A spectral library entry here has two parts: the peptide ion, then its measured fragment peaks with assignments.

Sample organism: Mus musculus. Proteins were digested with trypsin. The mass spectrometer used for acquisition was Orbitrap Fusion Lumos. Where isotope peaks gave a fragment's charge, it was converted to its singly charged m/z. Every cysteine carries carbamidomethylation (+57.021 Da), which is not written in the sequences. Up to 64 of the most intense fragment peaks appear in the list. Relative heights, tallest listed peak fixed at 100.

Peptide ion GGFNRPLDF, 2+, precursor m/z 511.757
115.050 6 b2
120.080 100 Imm-F
124.463 3
129.102 7
131.484 3
136.076 5
139.255 3
147.112 3
160.043 3
166.072 4
166.086 62 y1
171.113 3
176.020 5
178.052 4
178.270 12
183.148 10 internal-PL-CO
202.674 3
211.143 7 internal-PL
217.096 3
221.093 3
234.124 4 a3
235.107 9
246.076 7
262.119 12 b3
263.102 12 y2-H2O
281.113 40 y2
307.147 4
326.171 15 internal-PLD
357.703 5
372.195 7 y6-H2O++
395.190 3
418.219 6 internal-FNR
426.649 4
482.276 5
491.250 12 y4
504.272 4
515.239 6 b5-NH3
532.263 33 b5
544.126 3
596.315 19
628.354 4
647.349 19 y5
696.417 4
714.404 33 a7
742.393 71 b7
761.393 79 y6
840.402 13 b8-NH3
857.425 90 b8
908.453 14 y7
P(correct): 99%